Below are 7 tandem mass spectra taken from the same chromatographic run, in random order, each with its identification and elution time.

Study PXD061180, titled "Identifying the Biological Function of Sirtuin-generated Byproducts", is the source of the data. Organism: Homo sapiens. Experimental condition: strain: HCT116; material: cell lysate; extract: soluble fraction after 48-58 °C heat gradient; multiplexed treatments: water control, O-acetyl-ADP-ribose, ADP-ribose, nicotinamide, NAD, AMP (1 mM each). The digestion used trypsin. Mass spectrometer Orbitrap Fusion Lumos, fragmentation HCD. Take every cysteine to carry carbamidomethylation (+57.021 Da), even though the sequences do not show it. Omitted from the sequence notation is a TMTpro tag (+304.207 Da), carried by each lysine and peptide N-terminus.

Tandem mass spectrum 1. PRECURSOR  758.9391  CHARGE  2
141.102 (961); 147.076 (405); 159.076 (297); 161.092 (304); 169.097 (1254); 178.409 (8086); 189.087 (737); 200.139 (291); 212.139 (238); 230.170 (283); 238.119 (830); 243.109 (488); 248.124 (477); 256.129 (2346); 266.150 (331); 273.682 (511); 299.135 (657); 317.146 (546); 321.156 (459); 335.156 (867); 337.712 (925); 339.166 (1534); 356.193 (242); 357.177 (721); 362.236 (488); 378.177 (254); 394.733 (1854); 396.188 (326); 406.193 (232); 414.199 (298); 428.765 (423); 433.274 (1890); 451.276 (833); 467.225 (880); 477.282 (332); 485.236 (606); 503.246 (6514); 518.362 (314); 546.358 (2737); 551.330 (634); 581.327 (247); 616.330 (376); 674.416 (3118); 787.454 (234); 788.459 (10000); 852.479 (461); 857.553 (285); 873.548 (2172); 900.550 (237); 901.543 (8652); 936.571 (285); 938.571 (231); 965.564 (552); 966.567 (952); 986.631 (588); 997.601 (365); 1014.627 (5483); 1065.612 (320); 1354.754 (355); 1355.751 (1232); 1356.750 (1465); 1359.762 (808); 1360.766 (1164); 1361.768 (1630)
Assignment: GALQNIIPASTGA - near certain, 99%
Ion assignments:
int(PA-CO): 141.102
y2: 147.076
int(AS): 159.076
int(ST-CO): 161.092
int(PA): 169.097
int(ST): 189.087
int(PAS-H2O): 238.119
int(QN): 243.109
y3: 248.124
int(PAS): 256.129
y4-H2O: 317.146
y4: 335.156
int(LQN): 356.193
int(PAST): 357.177
b1: 362.236
y5: 406.193
int(PASTG): 414.199
b2: 433.274
y6-H2O: 485.236
y6: 503.246
a3: 518.362
b3: 546.358
y7: 616.330
b4: 674.416
b5: 788.459
a6: 873.548
b6: 901.543
a7: 986.631
b7-NH3: 997.601
b7: 1014.627
Elution time: 63.2 minutes

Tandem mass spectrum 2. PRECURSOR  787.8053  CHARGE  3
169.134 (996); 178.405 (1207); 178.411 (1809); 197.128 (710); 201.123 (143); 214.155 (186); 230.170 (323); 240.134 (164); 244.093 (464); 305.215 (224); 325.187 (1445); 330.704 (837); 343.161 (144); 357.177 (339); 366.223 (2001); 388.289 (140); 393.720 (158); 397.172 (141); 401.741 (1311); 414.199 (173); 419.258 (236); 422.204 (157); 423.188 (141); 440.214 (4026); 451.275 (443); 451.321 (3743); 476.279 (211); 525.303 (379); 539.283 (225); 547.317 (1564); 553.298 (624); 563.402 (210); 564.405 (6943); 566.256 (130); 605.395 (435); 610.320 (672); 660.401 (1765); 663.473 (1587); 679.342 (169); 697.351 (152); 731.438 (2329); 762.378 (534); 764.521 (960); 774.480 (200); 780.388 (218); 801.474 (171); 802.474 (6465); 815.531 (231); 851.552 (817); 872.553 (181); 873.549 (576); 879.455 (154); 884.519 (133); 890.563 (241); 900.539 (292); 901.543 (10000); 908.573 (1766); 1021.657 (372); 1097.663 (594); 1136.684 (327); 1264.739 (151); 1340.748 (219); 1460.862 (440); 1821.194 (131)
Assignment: NGALAAVPVQDLGSTVIK - near certain, 99%
Ion assignments:
int(VP-CO): 169.134
int(VP): 197.128
int(TV): 201.123
int(QD): 244.093
tag ion: 305.215
int(PVQ): 325.187
int(VQD): 343.161
int(QDL): 357.177
int(QDLG): 414.199
b1: 419.258
int(PVQD): 440.214
y1: 451.321
b2: 476.279
b3: 547.317
int(PVQDL): 553.298
y2: 564.405
int(PVQDLG): 610.320
b4: 660.401
y3: 663.473
b5: 731.438
y4: 764.521
a6: 774.480
b6: 802.474
y5: 851.552
a7: 873.549
b7-NH3: 884.519
y6-H2O: 890.563
b7: 901.543
y6: 908.573
y7: 1021.657
b9: 1097.663
y8: 1136.684
y9: 1264.739
b11: 1340.748
y11: 1460.862
Elution time: 81.8 minutes

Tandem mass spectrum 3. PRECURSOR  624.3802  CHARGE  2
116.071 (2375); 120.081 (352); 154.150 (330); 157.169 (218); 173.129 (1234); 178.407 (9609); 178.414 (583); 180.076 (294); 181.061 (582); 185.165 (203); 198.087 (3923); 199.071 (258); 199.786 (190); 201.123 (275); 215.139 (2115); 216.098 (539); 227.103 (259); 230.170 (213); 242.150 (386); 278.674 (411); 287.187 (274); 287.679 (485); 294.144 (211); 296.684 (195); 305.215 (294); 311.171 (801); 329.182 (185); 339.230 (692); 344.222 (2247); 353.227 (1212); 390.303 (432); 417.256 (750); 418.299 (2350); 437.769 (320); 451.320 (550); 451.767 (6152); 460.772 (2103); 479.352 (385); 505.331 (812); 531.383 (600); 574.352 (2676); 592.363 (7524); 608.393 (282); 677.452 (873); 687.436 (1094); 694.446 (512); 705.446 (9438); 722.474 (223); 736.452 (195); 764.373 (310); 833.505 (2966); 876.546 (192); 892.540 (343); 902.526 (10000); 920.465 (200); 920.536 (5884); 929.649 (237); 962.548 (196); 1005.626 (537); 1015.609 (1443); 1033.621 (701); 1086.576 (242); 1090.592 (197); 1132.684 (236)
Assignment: ISSIQSIVP - near certain, 99%
Ion assignments:
y1: 116.071
int(SI-CO): 173.129
int(QS-H2O): 198.087
int(SI): 201.123
y2: 215.139
int(QS): 216.098
int(IQ): 242.150
tag ion: 305.215
int(SIQ-H2O): 311.171
int(SIQ): 329.182
a1: 390.303
b1: 418.299
b2: 505.331
b3-H2O: 574.352
b3: 592.363
a4: 677.452
b4-H2O: 687.436
b4: 705.446
b5: 833.505
a6: 892.540
b6-H2O: 902.526
b6: 920.536
a7: 1005.626
b7-H2O: 1015.609
b7: 1033.621
b8: 1132.684
Elution time: 81.6 minutes

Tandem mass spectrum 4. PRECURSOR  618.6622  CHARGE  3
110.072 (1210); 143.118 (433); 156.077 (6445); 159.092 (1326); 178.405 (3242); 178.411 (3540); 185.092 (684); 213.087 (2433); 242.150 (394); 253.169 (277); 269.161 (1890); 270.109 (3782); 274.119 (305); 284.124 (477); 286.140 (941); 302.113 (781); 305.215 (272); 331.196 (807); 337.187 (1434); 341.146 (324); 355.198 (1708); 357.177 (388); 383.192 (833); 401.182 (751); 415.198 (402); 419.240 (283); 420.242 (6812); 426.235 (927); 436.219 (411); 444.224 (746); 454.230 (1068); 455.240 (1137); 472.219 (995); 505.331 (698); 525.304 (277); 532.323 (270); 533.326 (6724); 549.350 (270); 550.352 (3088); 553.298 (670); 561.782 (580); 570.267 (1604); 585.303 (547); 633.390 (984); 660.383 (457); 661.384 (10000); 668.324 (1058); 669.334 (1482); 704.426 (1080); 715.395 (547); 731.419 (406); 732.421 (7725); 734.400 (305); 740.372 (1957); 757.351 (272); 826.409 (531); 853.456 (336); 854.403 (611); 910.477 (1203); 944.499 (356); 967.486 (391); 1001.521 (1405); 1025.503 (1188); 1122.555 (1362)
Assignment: DIQAPDGLAVDWIH - near certain, 99%
Ion assignments:
imm. H: 110.072
y1: 156.077
imm. W: 159.092
int(PD-CO): 185.092
int(PD): 213.087
int(IQ): 242.150
y2: 269.161
int(PDG): 270.109
int(DW-CO): 274.119
int(APD): 284.124
int(DGL): 286.140
int(DW): 302.113
tag ion: 305.215
int(APDG): 341.146
int(DGLA): 357.177
int(PDGL): 383.192
int(VDW): 401.182
int(DWI): 415.198
b1: 420.242
int(PDGLA): 454.230
y3: 455.240
int(AVDW): 472.219
a2: 505.331
b2: 533.326
int(PDGLAV): 553.298
y10++: 561.782
y4: 570.267
a3: 633.390
b3: 661.384
y5: 669.334
a4: 704.426
b4-NH3: 715.395
b4: 732.421
y6: 740.372
y7: 853.456
y8: 910.477
b6: 944.499
b7: 1001.521
y9: 1025.503
y10: 1122.555
Elution time: 79.6 minutes

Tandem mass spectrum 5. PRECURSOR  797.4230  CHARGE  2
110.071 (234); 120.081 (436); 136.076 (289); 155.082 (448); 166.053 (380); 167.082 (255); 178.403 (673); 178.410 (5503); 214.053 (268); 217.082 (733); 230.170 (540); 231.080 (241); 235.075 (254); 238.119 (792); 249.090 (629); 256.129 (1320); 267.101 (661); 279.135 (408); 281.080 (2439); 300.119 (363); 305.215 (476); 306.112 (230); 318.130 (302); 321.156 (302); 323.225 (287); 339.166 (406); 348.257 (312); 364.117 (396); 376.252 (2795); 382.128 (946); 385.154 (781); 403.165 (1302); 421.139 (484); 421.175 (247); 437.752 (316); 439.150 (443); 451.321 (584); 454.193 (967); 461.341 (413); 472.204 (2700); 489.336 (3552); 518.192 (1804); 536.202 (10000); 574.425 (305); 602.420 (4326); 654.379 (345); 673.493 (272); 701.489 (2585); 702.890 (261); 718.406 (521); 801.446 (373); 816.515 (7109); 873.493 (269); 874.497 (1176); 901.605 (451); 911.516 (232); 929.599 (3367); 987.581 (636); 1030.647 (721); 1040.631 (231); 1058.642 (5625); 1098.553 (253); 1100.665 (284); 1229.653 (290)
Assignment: AILVDLEPGTM[Oxidation]D - near certain, 99%
Ion assignments:
int(PG): 155.082
y2-CH4SO: 217.082
int(TM[Oxidation]-H2O): 231.080
int(PGT-H2O): 238.119
int(TM[Oxidation]): 249.090
int(PGT): 256.129
y2: 281.080
tag ion: 305.215
int(GTM[Oxidation]): 306.112
y3-CH4SO: 318.130
a1: 348.257
y3-H2O: 364.117
b1: 376.252
y3: 382.128
int(PGTM[Oxidation]): 403.165
y4-H2O: 421.139
y4: 439.150
a2: 461.341
y5-CH4SO: 472.204
b2: 489.336
y5-H2O: 518.192
y5: 536.202
a3: 574.425
b3: 602.420
a4: 673.493
b4: 701.489
b5: 816.515
a6: 901.605
b6: 929.599
a7: 1030.647
b7-H2O: 1040.631
b7: 1058.642
Elution time: 77.5 minutes

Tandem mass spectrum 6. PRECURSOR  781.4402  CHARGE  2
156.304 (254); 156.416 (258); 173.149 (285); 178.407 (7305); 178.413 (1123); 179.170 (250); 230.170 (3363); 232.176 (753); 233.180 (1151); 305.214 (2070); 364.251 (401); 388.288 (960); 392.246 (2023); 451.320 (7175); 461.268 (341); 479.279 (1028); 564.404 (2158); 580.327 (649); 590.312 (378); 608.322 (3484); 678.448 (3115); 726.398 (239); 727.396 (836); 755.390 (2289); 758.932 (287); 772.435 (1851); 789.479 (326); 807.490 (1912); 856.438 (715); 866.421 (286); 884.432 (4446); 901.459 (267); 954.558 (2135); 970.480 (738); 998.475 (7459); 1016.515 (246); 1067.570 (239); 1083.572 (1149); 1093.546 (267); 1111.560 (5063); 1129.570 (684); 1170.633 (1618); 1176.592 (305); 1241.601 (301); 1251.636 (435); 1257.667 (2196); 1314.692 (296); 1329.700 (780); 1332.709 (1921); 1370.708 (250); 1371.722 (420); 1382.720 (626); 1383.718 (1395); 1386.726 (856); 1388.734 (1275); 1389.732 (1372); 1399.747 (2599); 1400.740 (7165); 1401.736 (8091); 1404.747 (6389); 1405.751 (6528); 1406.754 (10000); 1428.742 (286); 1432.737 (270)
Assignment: SSEFENIK - near certain, 99%
Ion assignments:
tag ion: 305.214
a1: 364.251
b1: 392.246
y1: 451.320
b2-H2O: 461.268
b2: 479.279
y2: 564.404
a3: 580.327
b3-H2O: 590.312
b3: 608.322
y3: 678.448
a4: 727.396
b4: 755.390
precursor-H2O++: 772.435
y4-H2O: 789.479
y4: 807.490
a5: 856.438
b5-H2O: 866.421
b5: 884.432
y5: 954.558
a6: 970.480
b6: 998.475
a7: 1083.572
b7-H2O: 1093.546
b7: 1111.560
y7: 1170.633
Elution time: 26.1 minutes

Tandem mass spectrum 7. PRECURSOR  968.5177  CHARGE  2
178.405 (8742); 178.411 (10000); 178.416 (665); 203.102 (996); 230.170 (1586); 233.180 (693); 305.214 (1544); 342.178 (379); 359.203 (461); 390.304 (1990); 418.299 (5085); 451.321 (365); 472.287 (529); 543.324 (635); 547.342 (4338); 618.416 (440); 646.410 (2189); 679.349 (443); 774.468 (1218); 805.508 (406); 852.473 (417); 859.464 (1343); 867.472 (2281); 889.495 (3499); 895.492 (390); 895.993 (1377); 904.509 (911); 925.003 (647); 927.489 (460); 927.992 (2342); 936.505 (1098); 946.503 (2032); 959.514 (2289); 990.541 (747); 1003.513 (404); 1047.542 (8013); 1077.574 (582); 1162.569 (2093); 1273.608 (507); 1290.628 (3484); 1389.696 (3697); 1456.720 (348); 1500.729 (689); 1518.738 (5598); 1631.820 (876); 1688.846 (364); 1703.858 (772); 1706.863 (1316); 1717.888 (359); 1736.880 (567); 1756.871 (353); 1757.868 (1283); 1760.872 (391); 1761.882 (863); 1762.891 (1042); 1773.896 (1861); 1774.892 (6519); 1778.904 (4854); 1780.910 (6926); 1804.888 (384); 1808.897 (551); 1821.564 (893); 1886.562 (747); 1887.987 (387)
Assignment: IEVQDTSGGTTALRPS - near certain, 99%
Ion assignments:
y2: 203.102
tag ion: 305.214
y3-NH3: 342.178
y3: 359.203
a1: 390.304
b1: 418.299
y4: 472.287
y5: 543.324
b2: 547.342
a3: 618.416
b3: 646.410
b4: 774.468
y9: 859.464
b14++: 867.472
b5: 889.495
y10: 946.503
precursor-H2O++: 959.514
b6: 990.541
y11: 1047.542
b7: 1077.574
y12: 1162.569
y13-NH3: 1273.608
y13: 1290.628
y14: 1389.696
y15-H2O: 1500.729
y15: 1518.738
Elution time: 26.8 minutes